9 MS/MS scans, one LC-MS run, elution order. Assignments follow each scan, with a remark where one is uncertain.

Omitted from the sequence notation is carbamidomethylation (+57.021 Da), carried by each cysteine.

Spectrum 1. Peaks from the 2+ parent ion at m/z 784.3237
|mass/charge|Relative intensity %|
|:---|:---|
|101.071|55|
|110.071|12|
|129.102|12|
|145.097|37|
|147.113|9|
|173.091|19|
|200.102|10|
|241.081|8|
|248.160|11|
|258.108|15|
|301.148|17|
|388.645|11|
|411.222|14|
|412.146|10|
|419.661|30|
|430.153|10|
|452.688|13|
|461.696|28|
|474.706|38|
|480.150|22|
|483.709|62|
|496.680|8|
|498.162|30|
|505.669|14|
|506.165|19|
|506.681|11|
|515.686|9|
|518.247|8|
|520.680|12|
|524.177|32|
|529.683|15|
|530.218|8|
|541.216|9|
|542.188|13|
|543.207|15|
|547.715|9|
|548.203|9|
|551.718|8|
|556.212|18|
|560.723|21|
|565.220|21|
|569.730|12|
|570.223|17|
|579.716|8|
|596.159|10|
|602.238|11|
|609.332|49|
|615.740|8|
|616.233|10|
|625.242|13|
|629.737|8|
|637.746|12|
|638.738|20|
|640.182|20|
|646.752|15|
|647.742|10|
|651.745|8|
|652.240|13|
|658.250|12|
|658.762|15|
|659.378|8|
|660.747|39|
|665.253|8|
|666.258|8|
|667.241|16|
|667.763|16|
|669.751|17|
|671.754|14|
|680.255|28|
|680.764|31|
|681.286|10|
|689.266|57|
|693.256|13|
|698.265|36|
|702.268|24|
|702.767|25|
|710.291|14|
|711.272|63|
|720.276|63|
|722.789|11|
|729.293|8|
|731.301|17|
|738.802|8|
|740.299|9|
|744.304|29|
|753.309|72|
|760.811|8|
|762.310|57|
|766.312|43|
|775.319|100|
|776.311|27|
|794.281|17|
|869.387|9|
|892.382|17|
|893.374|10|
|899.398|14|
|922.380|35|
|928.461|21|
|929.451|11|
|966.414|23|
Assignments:
101.071: imm Q
110.071: imm H
129.102: y1-H2O
145.097: a2
147.113: y1
173.091: b2
248.160: y2
301.148: b3
411.222: y3
520.680: b10-H2O++
529.683: b10++
541.216: y9++
560.723: y10-H2O++
569.730: y10++
625.242: y11-H2O++
640.182: b6
651.745: b12-H2O++
652.240: b12-NH3++
660.747: b12++
702.268: b13-H2O++
702.767: b13-NH3++
711.272: b13++
775.319: prec-H2O++
928.461: y8
Best hit: TAQEGDHGSHVYTK + a calcium ion in place of two protons (+37.947 Da) (site open) - 0.90

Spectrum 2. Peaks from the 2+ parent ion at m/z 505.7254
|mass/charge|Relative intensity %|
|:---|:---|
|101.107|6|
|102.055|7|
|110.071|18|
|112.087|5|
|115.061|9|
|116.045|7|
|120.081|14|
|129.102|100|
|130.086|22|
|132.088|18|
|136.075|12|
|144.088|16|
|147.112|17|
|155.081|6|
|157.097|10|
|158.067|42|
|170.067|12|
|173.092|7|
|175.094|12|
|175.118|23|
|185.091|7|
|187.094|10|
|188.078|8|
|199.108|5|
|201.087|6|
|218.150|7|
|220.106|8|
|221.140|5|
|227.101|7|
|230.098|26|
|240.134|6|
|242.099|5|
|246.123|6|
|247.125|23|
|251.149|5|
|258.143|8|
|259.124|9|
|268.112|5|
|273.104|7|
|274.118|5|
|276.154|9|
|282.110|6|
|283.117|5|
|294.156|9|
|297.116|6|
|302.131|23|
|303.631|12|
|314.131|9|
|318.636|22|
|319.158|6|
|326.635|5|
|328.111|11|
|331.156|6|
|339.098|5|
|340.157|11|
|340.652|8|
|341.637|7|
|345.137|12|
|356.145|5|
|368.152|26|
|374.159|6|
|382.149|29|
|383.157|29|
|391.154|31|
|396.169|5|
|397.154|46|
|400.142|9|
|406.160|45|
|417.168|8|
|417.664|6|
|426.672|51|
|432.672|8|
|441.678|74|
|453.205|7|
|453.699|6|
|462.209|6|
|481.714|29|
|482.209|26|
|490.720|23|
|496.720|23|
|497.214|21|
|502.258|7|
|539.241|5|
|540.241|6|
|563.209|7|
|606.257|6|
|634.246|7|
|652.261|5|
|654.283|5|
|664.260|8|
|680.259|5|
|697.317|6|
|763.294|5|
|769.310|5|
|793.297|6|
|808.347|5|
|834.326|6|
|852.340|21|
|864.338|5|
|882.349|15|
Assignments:
101.107: imm K
102.055: imm E
129.102: y1-H2O
130.086: y1-NH3
147.112: y1
157.097: a2
185.091: b2
218.150: y2
314.131: b3
340.157: y6-H2O++
340.652: y6-NH3++
453.205: y8-H2O++
453.699: y8-NH3++
462.209: y8++
496.720: prec-H2O++
497.214: prec-NH3++
697.317: y6
793.297: b7
808.347: y7-H2O
864.338: b8
Best hit: SPELQAEAK with a calcium ion in place of two protons (+37.947 Da); the site is not settled - 0.40

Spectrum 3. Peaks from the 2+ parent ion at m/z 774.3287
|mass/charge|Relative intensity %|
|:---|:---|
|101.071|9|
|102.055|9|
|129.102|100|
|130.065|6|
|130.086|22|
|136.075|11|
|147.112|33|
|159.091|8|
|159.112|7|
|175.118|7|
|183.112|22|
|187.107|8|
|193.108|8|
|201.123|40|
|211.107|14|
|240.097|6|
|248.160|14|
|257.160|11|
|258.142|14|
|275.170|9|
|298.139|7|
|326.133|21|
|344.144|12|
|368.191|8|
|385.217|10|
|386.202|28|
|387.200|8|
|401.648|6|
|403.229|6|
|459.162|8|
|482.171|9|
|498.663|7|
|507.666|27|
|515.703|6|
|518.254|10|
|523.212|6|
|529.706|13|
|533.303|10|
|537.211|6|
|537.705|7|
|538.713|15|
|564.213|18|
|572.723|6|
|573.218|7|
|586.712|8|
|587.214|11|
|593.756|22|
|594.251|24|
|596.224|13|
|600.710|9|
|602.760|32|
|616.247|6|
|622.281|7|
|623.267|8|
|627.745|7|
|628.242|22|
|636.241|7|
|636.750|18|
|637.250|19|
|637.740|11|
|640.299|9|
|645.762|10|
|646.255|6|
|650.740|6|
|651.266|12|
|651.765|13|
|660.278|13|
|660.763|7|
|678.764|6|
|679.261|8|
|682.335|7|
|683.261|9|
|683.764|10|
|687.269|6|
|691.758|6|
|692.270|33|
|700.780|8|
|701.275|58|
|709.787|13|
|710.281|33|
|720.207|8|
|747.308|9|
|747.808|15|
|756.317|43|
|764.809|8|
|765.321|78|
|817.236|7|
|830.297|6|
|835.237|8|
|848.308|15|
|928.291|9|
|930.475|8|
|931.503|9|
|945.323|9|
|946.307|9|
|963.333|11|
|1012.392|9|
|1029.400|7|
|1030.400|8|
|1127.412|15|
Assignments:
101.071: imm Q
102.055: a1
129.102: y1-H2O
130.086: y1-NH3
136.075: imm Y
147.112: y1
201.123: a2
211.107: b2-H2O
257.160: y2-H2O
258.142: y2-NH3
275.170: y2
326.133: b3-H2O
344.144: b3
385.217: y3-H2O
386.202: y3-NH3
403.229: y3
482.171: y7++
515.703: b8++
518.254: y4
537.211: y8-H2O++
537.705: y8-NH3++
564.213: b9-H2O++
573.218: b9++
593.756: y9-H2O++
594.251: y9-NH3++
602.760: y9++
628.242: b10-H2O++
637.250: b10++
651.266: y10-H2O++
651.765: y10-NH3++
660.278: y10++
692.270: b11-H2O++
701.275: b11++
765.321: prec-H2O++
945.323: y7-H2O
946.307: y7-NH3
963.333: y7
1012.392: b8-H2O
1030.400: b8
1127.412: b9-H2O
Best hit: EVDLKDYEDQQK with a calcium ion in place of two protons (+37.947 Da); the site is not settled - 0.90

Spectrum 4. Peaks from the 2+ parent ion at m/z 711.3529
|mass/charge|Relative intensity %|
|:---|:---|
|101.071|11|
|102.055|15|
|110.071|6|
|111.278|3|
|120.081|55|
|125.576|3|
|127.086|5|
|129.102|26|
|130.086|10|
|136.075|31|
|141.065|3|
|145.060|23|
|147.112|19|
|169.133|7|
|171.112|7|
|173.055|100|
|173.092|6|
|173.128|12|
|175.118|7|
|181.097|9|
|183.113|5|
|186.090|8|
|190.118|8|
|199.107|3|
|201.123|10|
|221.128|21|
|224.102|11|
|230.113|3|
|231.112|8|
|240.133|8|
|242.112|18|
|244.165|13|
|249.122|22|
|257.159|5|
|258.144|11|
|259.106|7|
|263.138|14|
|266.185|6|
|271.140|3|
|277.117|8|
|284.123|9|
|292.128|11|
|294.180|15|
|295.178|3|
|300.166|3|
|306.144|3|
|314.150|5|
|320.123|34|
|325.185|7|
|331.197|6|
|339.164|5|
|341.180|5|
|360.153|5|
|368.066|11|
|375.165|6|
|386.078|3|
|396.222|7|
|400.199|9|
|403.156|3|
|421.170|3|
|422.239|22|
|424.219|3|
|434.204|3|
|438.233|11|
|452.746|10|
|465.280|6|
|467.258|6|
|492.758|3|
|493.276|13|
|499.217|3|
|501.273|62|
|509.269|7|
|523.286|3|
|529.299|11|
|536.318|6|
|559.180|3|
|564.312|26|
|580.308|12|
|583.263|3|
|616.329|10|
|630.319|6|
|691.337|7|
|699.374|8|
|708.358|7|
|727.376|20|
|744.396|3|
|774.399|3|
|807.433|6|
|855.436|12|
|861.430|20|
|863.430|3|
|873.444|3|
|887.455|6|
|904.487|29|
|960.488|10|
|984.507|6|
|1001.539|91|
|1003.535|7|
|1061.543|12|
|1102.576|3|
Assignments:
101.071: imm Q
102.055: imm E
120.081: imm F
129.102: y1-H2O
130.086: y1-NH3
136.075: imm Y
145.060: a1
147.112: y1
171.112: int TP-CO
173.055: b1
181.097: int TP-H2O
199.107: int TP
221.128: int FT-CO
231.112: int FT-H2O
249.122: int FT
257.159: y2-H2O
258.144: y2-NH3
271.140: int QAA
292.128: a2
294.180: int PPV
306.144: int AAY
320.123: b2
325.185: int PVQ
396.222: int PVQA
403.156: b3-H2O
421.170: b3
422.239: int PPVQ
434.204: int QAAY
438.233: y3
452.746: y8++
467.258: int PVQAA
492.758: y9-NH3++
493.276: int PPVQA
501.273: y9++
509.269: y4
564.312: int PPVQAA
580.308: y5
616.329: y11-H2O++
630.319: int PVQAAY
691.337: y6-NH3
708.358: y6
807.433: y7
887.455: y8-NH3
904.487: y8
984.507: y9-NH3
1001.539: y9
1102.576: y10
Best hit: (+43.01)-EFTPPVQAAYQK - 0.90
Calculated mass: 1420.6987 Da; Backbone bonds with an ion: 10 of 11

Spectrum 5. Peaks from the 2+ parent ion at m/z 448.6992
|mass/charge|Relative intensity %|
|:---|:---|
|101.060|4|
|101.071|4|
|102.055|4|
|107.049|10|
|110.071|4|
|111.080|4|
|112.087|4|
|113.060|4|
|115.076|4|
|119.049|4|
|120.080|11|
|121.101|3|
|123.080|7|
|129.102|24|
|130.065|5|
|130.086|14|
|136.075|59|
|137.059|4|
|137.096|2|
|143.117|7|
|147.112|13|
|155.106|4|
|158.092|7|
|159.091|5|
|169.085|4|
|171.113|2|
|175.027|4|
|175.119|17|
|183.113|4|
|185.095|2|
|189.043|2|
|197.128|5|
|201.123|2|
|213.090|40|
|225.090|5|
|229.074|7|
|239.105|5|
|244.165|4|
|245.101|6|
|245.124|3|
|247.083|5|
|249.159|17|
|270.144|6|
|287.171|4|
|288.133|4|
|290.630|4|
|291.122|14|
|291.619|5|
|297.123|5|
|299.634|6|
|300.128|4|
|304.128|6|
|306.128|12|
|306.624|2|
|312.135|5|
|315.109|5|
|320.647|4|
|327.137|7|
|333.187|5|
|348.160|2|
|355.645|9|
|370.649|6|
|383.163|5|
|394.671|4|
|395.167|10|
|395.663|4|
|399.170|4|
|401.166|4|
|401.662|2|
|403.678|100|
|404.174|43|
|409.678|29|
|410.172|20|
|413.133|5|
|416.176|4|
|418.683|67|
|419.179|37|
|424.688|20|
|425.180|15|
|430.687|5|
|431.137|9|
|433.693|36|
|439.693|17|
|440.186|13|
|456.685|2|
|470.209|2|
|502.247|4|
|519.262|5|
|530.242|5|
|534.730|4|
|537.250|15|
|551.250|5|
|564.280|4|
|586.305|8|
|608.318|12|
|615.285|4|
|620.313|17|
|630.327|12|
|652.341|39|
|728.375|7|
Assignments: none
Best hit: none found

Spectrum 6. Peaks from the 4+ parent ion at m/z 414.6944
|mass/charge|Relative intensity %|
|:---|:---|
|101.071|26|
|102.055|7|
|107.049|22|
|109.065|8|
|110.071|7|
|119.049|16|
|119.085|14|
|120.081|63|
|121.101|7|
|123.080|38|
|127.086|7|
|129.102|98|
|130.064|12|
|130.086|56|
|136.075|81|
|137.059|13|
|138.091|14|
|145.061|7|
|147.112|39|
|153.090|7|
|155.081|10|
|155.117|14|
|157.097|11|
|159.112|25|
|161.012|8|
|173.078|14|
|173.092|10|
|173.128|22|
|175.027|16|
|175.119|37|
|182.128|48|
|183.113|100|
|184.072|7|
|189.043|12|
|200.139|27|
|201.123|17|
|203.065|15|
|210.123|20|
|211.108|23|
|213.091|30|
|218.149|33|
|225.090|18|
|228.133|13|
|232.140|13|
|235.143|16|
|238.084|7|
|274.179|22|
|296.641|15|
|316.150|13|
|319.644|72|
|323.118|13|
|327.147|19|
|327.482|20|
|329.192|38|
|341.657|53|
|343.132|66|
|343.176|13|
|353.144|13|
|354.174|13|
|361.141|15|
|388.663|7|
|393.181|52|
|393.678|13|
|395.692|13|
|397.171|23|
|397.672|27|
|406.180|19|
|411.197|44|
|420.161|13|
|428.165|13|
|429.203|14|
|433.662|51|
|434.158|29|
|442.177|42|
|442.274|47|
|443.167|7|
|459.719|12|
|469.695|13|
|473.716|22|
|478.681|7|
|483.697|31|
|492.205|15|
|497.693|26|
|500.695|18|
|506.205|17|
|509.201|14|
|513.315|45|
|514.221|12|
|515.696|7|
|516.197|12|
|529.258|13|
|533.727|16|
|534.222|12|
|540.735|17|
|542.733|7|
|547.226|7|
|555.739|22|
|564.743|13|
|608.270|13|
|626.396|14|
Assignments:
101.071: a1
102.055: imm E
129.102: y1-H2O
130.086: y1-NH3
147.112: y1
200.139: a2
201.123: y2-NH3
210.123: b2-H2O
211.108: b2-NH3
218.149: y2
228.133: b2
354.174: b4-H2O
411.197: b5-H2O
429.203: b5
514.221: y9++
529.258: y5-NH3
555.739: y10-H2O++
564.743: y10++
Best hit: QVGSGVTTDQVQAEAK plus a potassium ion in place of a proton (+37.956 Da), site not determined - 0.40

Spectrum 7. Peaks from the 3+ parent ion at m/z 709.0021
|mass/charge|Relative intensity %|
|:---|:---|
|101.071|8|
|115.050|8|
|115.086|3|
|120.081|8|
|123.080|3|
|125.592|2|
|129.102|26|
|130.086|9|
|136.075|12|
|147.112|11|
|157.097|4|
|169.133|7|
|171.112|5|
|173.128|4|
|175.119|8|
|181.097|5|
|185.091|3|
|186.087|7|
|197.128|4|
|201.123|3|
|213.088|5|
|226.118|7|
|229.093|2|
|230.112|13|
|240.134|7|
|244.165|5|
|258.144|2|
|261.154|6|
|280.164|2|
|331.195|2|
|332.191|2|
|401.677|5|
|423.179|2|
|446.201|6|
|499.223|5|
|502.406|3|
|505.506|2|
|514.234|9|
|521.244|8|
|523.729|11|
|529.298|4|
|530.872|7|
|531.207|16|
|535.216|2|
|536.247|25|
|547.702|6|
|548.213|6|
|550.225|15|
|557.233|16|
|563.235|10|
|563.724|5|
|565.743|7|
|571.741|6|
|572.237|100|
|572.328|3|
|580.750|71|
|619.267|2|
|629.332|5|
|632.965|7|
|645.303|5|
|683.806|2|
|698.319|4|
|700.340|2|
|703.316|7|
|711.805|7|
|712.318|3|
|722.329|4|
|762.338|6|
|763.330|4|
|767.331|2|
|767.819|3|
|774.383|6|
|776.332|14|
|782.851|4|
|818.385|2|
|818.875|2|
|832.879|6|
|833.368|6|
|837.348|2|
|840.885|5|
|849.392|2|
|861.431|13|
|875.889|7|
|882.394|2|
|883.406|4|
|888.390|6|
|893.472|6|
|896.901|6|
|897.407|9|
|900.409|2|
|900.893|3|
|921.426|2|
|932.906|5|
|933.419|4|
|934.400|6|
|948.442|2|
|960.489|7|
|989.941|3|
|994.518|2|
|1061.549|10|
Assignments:
120.081: imm F
129.102: y1-H2O
130.086: y1-NH3
147.112: y1
331.195: y6++
703.316: prec-NH3+++
767.331: b12-H2O++
767.819: b12-NH3++
776.332: b12++
832.879: b13++
888.390: b14-NH3++
893.472: b7
896.901: b14++
897.407: b14++ isotope
989.941: b16++
Best hit: TNFAFRRPCFESLKADK with a calcium ion in place of two protons (+37.947 Da) (unlocalised) - 0.35

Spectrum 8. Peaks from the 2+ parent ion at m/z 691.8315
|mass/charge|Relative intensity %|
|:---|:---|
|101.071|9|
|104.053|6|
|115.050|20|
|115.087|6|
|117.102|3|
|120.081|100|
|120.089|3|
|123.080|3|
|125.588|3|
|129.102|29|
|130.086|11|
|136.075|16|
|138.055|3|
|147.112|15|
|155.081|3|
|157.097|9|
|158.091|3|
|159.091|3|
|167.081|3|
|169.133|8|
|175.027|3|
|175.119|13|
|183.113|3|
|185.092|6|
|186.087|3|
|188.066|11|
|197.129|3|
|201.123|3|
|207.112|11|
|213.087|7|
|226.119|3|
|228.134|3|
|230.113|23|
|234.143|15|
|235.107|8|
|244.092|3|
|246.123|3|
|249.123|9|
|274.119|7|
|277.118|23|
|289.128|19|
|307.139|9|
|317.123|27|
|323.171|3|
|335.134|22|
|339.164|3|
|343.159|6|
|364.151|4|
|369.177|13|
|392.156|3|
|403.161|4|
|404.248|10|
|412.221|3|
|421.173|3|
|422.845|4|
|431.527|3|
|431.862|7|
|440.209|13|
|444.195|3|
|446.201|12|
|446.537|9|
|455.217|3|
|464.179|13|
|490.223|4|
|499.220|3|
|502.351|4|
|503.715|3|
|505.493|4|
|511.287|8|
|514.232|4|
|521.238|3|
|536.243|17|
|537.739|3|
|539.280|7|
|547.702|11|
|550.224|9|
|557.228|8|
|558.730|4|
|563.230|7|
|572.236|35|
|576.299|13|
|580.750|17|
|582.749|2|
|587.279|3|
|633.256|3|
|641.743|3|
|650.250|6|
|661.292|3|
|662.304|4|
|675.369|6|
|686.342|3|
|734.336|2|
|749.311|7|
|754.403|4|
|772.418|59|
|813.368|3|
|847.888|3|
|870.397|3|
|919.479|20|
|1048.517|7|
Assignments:
120.081: imm F
129.102: y1-H2O
130.086: y1-NH3
147.112: y1
188.066: b2
234.143: y2
244.092: int GDA
307.139: a3
317.123: b3-H2O
335.134: b3
343.159: int VGDA
364.151: int SFE
369.177: int PVGD
404.248: y4
464.179: b4
521.238: int FEFP
539.280: int PVGDAV
576.299: y6
675.369: y7
754.403: y8-H2O
772.418: y8
919.479: y9
1048.517: y10
Best hit: (+43.01)-GSFEFPVGDAVSK - 0.90
Calculated mass: 1381.6514 Da; Backbone bonds with an ion: 9 of 12

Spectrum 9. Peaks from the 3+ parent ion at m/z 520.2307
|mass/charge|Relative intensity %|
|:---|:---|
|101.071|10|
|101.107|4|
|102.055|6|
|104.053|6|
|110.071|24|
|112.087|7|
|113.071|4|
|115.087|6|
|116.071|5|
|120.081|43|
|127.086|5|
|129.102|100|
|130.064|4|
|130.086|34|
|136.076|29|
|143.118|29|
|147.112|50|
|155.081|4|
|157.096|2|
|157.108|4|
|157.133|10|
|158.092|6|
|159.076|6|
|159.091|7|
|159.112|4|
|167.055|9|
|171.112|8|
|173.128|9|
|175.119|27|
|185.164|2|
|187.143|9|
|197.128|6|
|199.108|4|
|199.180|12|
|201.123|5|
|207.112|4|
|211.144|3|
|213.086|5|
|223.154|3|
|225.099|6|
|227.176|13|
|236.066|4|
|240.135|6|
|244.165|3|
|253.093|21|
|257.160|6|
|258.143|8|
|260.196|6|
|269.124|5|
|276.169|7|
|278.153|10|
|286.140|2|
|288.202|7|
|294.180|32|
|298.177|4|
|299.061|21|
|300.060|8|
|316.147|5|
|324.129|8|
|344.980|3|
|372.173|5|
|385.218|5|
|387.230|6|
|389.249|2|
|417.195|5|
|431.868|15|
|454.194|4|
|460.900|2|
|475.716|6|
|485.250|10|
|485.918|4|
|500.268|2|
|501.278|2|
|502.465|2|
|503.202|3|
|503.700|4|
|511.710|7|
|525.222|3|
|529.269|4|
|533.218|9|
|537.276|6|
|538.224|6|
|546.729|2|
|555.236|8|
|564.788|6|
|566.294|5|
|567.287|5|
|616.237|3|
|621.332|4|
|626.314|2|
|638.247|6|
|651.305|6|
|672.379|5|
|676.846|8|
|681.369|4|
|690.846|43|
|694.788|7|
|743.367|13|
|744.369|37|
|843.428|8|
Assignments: none
Best hit: unidentified

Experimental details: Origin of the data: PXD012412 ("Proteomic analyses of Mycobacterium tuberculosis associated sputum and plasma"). Species in the dataset: Mycobacterium tuberculosis and Homo sapiens. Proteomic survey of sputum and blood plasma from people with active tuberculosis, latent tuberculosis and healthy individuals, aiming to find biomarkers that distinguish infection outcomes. Proteins digested by filter-aided sample preparation (FASP) with trypsin; shotgun LC-MS/MS on an Ultimate 3000 nano-LC coupled to a Q Exactive mass spectrometer, data-dependent acquisition. Conditions of this sample: material: blood plasma; extract: FASP tryptic digest. Digestion of the proteins employed trypsin. Tandem mass spectra were obtained on Q Exactive by means of HCD fragmentation.